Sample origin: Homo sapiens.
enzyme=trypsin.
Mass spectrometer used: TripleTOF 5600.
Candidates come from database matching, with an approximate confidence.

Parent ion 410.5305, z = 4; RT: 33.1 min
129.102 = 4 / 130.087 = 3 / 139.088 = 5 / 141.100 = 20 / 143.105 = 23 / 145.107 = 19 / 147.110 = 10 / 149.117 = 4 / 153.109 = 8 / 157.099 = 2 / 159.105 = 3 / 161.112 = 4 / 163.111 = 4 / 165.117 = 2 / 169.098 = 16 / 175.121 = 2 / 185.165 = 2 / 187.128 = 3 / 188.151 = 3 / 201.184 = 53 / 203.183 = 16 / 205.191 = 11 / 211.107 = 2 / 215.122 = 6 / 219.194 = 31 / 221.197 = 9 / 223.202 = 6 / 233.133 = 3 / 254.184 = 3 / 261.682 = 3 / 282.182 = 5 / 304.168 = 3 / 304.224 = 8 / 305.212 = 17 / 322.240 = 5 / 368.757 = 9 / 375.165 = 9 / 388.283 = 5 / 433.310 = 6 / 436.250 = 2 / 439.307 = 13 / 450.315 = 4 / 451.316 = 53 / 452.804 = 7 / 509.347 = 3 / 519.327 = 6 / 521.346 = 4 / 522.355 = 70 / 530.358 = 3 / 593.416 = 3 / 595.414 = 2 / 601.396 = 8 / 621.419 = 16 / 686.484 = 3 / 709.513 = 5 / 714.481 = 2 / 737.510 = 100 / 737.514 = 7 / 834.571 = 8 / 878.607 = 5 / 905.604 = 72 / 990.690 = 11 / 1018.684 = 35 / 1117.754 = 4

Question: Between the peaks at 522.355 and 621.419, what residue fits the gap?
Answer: The two peaks differ by 99.064; this matches valine (V), residue mass 99.068.

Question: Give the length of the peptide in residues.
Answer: Peptide length = 7 residues.

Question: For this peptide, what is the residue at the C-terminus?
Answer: K, lysine.

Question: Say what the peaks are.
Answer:
* 451.316 = y1 +K[iTRAQ8plex]
* 522.355 = y2 +A
* 261.682 = y2^2
* 621.419 = y3 +V
* 737.514 = b1 +[iTRAQ8plex]-K[iTRAQ8plex]
* 834.571 = b2 +P
* 905.604 = b3 +A
* 1018.684 = b4 +L
* 1117.754 = b5 +V
* 433.310 = y1-H2O
* 709.513 = a1
* 990.690 = a4
* 282.182 = internal-PAL
* 305.212 = cleaved tag

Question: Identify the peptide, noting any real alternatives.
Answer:
1. [iTRAQ8plex]-K[iTRAQ8plex]PALVAK[iTRAQ8plex]: very high, 99%